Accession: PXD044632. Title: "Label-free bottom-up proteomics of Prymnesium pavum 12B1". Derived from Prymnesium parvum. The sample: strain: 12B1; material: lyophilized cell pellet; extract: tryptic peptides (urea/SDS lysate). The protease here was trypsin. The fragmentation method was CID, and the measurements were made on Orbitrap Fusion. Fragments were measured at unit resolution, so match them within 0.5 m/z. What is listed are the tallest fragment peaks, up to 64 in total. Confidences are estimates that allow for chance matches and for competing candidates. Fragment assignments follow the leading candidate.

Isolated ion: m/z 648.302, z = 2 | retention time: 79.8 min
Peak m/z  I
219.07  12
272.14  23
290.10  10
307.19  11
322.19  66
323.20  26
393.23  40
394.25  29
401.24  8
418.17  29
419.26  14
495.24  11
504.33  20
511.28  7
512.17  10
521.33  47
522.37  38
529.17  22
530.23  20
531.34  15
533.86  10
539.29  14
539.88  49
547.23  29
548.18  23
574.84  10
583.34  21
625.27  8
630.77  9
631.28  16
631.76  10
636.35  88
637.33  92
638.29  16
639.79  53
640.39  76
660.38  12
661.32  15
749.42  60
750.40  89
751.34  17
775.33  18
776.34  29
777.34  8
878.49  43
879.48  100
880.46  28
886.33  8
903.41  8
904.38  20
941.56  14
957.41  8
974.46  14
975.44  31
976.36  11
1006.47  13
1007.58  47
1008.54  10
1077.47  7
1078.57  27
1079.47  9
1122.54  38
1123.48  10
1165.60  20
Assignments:
- 219.07: b(2)
- 272.14: b(3)-H2O
- 290.10: b(3)
- 322.19: y(2)
- 393.23: y(3)
- 401.24: b(4)-NH3
- 418.17: b(4)
- 521.33: y(4)
- 529.17: b(5)-H2O
- 539.29: y(9)++
- 547.23: b(5)
- 636.35: y(5)
- 639.79: prec-H2O++
- 660.38: b(6)
- 749.42: y(6)
- 775.33: b(7)
- 878.49: y(7)
- 886.33: b(8)-NH3
- 903.41: b(8)
- 957.41: b(9)-NH3
- 974.46: b(9)
- 1006.47: y(8)
- 1077.47: y(9)
Sequences that fit: {"MSAQELDQAFR": "high"}
Modifications: none | Calculated monoisotopic mass: 1294.5976 Da | Intensity explained: 37% | Observed mass: 1294.589 Da | Order not shown by the fragments: M1-S2, F10-R11